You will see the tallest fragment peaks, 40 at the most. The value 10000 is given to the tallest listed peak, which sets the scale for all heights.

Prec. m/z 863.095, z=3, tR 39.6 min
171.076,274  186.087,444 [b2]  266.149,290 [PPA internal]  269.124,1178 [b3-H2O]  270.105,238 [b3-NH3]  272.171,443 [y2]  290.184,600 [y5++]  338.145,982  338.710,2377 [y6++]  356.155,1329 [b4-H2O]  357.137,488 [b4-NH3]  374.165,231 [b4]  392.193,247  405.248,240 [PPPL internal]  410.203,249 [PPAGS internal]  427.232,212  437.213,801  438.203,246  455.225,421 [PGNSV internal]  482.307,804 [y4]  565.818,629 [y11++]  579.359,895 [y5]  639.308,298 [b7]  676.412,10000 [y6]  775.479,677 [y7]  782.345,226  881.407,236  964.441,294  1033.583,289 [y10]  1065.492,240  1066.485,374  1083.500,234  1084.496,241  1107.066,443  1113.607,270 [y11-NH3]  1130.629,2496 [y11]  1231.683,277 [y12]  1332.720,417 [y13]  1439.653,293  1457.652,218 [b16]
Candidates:
- NATSPPAGSN(+0.98)GNSVTTPGNSVPPPLPR (0.75)
- NATSPPAGSNGN(+0.98)SVTTPGNSVPPPLPR (0.15)
Protein match: WD repeat-containing protein 20 (WDR20, Q8TBZ3)
Location: 405-431
Organism: Homo sapiens

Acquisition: Derived from Homo sapiens. Peptides were fragmented with HCD.